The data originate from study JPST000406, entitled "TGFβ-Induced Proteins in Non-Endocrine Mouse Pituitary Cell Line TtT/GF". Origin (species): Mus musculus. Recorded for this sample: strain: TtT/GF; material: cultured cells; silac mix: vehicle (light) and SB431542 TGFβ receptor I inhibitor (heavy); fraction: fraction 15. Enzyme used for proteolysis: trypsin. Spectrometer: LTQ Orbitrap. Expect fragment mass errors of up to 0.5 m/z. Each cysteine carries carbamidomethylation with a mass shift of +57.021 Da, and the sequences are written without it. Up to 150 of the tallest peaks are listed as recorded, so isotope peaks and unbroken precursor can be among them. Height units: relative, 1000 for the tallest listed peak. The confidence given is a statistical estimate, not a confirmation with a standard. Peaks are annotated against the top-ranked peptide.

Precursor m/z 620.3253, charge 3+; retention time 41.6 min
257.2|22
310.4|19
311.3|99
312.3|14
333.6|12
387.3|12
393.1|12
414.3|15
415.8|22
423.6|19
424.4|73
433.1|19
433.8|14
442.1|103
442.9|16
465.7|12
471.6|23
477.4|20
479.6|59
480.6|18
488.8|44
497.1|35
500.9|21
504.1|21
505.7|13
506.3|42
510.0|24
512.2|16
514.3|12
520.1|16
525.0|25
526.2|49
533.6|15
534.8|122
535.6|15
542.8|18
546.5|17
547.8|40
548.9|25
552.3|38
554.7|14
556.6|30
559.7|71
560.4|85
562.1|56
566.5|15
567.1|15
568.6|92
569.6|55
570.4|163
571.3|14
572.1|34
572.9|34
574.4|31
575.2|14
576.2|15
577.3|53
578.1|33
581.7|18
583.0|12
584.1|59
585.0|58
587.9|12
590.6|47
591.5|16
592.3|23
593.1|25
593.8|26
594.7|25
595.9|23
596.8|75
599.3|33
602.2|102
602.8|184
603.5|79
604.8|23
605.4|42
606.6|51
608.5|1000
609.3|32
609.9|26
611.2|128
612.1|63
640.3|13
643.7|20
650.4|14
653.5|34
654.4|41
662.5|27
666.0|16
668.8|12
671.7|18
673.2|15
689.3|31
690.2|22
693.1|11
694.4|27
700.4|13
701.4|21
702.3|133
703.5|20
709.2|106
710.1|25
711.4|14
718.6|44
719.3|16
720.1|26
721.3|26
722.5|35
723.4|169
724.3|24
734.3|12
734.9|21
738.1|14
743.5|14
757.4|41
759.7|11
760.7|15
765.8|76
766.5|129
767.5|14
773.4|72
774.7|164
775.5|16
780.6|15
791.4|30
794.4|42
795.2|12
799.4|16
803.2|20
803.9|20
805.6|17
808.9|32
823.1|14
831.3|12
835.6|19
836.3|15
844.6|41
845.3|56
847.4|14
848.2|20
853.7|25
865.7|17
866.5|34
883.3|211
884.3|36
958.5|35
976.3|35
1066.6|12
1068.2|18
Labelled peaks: 311.3: y3 +GTK[+6.0201], 424.4: y4 +I, 723.4: y7 +GNQ, 883.3: y8 +C, 442.1: y8++, 534.8: y10++ +GQ, 570.4: y11++ +A, 592.3: b5, 568.6: b10++, 702.3: b6-H2O, 774.7: b14++ or b7-NH3, 724.3: y7 M+1, 884.3: y8 M+1
Assignment: EIVHIQAGQCGNQIGTK[+6.0201]
Match confidence: 0.99
Modified residues: a heavy SILAC label on K17; Molecular formula: C71[13C]6H129N25O26S; Calculated mass: 1857.9463 Da; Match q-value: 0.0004; Protein match: Tubulin beta-6 chain (Tubb6, Q922F4); Observed mass: 1857.954 Da; Residues whose order the peaks leave open: E1-I5, G8-Q9, G11-Q13, G15-K17